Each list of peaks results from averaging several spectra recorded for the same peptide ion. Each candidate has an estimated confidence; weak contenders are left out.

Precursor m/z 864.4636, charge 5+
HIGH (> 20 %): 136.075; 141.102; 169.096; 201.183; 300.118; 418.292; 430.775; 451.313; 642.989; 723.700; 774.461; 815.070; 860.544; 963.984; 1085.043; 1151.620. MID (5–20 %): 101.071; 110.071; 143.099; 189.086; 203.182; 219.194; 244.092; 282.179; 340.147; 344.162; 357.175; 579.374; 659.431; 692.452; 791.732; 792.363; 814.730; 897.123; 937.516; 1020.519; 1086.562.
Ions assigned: 451.313 (y1 +K[+304.2054]) | 579.374 (y2 +Q) | 692.452 (y3 +L) | 860.544 (y5 +PA) | 430.775 (y5++) | 418.292 (b1 +[+304.2054]-L) | 659.431 (b3 +QL) | 774.461 (b4 +D) | 937.516 (b5 +Y) | 1151.620 (b7 +VD) | 963.984 (b13++) | 642.989 (b13+++) | 1020.519 (b14++ +I) | 1085.043 (b15++ +E) | 723.700 (b15+++) | 791.732 (b17+++ +FG) | 141.102 (int. PA-CO) | 169.096 (int. PA) | 244.092 (int. DQ) | 282.179 (int. IPA) | 357.175 (int. QLD) | 101.071 (imm Q) | 110.071 (imm H) | 136.075 (imm Y)
Likeliest peptide: [+304.2054]-LQLDYVDILHC[+57.0215]HDIEFGSLDQIVSETIPALQK[+304.2054]
Match confidence: highly likely, 90%
Modifications: an iTRAQ 8-plex tag on the N-terminus, carbamidomethylation on C11 and an iTRAQ 8-plex tag on K32 | Matched intensity: 76% | Cleavages seen: 13 of 31 | Protein: L-galactose dehydrogenase (LGALDH, O81884) | Order taken from the database: Q2-L3, V6-D7, I8-D13, F16-G17, S18-I27, P28-A29

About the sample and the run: This one is from Arabidopsis thaliana. Frag. method: HCD.